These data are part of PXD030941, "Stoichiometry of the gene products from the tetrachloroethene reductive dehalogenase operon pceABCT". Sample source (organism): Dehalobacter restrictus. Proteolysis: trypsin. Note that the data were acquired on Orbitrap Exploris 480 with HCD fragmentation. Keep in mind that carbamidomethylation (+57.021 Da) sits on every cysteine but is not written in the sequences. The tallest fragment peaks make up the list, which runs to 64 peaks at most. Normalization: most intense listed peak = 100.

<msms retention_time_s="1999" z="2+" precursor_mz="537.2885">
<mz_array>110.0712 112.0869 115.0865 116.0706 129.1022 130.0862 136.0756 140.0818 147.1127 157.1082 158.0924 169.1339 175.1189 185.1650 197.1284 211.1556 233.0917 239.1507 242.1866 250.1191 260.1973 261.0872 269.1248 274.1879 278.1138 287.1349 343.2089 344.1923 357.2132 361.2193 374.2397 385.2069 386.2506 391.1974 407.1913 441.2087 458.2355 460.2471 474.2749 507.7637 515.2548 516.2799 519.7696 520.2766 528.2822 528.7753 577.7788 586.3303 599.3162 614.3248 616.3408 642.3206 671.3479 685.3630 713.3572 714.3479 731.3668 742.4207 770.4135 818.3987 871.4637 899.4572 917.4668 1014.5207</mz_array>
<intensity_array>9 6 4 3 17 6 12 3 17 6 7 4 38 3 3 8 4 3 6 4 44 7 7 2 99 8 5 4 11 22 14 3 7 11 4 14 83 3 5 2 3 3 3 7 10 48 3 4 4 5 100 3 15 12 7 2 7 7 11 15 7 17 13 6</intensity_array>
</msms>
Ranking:
#1 RVSN[Deamidated]GVGVER (prob. 99%)
Chemical formula: C43H76N16O16; Precursor error: -0.1 ppm; Protein: Large ribosomal subunit protein bL19 (rplS, A0A857DIZ9); Protein positions: 62-71; Organism: Dehalobacter restrictus
Peaks accounted for: [(175.1189, "y1"), (460.2471, "y4"), (616.3408, "y6"), (731.3668, "y7"), (818.3987, "y8"), (917.4668, "y9"), (343.2089, "b3"), (458.2355, "b4"), (515.2548, "b5"), (614.3248, "b6"), (671.3479, "b7"), (770.4135, "b8"), (899.4572, "b9"), (157.1082, "y1-H2O"), (158.0924, "y1-NH3"), (287.1349, "y2-NH3"), (599.3162, "y6-NH3"), (713.3572, "y7-H2O"), (239.1507, "b2-NH3"), (441.2087, "b4-NH3"), (586.3303, "a6"), (742.4207, "a8"), (871.4637, "a9"), (528.2822, "prec-H2O++"), (528.7753, "prec-NH3++"), (385.2069, "internal-VGVE"), (112.0869, "imm R-NH3")]